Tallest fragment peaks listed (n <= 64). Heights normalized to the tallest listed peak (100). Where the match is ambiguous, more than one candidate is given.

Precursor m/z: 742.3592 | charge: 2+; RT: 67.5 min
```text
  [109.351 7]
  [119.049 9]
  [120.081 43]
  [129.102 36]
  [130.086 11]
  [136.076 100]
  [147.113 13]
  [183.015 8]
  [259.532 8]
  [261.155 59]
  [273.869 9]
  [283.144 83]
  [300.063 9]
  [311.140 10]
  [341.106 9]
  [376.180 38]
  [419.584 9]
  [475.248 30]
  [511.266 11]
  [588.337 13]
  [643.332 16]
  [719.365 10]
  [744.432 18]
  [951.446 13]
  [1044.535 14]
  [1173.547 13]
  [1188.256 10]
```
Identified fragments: 147.11 is y1, 261.16 is y2, 376.18 is y3, 475.25 is y4, 588.34 is y5, 744.43 is y7, 1044.54 is y10, 311.14 is b2, 129.10 is y1-H2O, 130.09 is y1-NH3, 283.14 is a2, 120.08 is immonium F, 136.08 is immonium Y
Proposed peptides:
1) YFEDNAGVIVN[+0.9840]NK	0.90
2) YFEDNAGVIVNN[+0.9840]K	0.10
The peaks do not settle the modification site.
PTMs: deamidation on N11
Formula: C66H98N16O23
Explained intensity: 77%
Backbone bonds with an ion: 8 of 12
Protein: Large ribosomal subunit protein uL14 (RPL23, P62829)
Taxon: Homo sapiens
Stretches of unproven order: Y1-F2, D4-A6, G7-V8

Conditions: The biological source of the sample is Homo sapiens. MS2 fragmentation method: HCD.